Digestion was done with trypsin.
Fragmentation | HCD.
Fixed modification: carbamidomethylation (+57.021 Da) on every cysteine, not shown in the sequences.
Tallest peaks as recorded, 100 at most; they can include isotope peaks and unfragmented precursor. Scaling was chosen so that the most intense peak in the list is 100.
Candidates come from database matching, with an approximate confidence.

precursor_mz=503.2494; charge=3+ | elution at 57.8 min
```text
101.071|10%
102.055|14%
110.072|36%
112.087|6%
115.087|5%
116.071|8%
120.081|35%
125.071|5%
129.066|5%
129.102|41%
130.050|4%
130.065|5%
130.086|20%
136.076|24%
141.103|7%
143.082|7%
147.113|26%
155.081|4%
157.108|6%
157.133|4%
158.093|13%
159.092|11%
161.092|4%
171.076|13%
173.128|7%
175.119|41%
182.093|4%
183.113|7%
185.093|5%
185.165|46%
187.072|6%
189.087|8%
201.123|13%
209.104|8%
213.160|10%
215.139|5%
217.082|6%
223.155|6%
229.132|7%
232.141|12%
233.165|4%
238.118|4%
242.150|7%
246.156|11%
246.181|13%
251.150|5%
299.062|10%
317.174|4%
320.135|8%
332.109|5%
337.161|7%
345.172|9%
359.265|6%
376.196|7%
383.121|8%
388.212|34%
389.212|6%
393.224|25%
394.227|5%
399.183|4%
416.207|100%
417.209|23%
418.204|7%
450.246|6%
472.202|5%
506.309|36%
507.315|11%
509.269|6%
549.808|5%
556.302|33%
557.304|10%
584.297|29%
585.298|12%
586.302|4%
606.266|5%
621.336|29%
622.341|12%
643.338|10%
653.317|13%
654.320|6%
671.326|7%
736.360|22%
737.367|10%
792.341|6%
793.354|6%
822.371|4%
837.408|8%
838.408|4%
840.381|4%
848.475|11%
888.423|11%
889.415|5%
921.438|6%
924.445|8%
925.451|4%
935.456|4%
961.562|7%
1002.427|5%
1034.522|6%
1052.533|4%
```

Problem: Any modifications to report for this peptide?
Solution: Nope.

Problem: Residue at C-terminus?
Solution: Arginine, symbol R.

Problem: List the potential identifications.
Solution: RGMAPASTDDLFAR (0.99)

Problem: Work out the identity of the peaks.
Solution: [(175.119, "y1"), (246.156, "y2"), (393.224, "y3"), (506.309, "y4"), (621.336, "y5"), (736.360, "y6"), (837.408, "y7"), (924.445, "y8"), (345.172, "b3"), (416.207, "b4"), (584.297, "b6"), (671.326, "b7"), (1002.427, "b10"), (157.108, "y1-H2O"), (158.093, "y1-NH3"), (229.132, "y2-NH3"), (376.196, "y3-NH3"), (399.183, "b4-NH3"), (653.317, "b7-H2O"), (317.174, "a3"), (388.212, "a4"), (556.302, "a6"), (643.338, "a7"), (332.109, "int TDD"), (472.202, "int PASTD"), (112.087, "immonium R-NH3"), (120.081, "immonium F"), (389.212, "a4 iso1"), (394.227, "y3 iso1"), (417.209, "b4 iso1"), (507.315, "y4 iso1"), (557.304, "a6 iso1"), (585.298, "b6 iso1"), (586.302, "b6 iso2"), (622.341, "y5 iso1"), (654.320, "b7-H2O iso1"), (737.367, "y6 iso1"), (838.408, "y7 iso1"), (925.451, "y8 iso1")]

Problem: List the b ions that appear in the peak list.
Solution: b3, b4, b6, b7 and b10.

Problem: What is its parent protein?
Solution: Signal-induced proliferation-associated protein 1 (SIPA1, Q96FS4), residues 13 to 26.

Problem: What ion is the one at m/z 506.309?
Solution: You are looking at y4 at m/z 506.309, which corresponds to the last 4 residues (LFAR), charge 1+.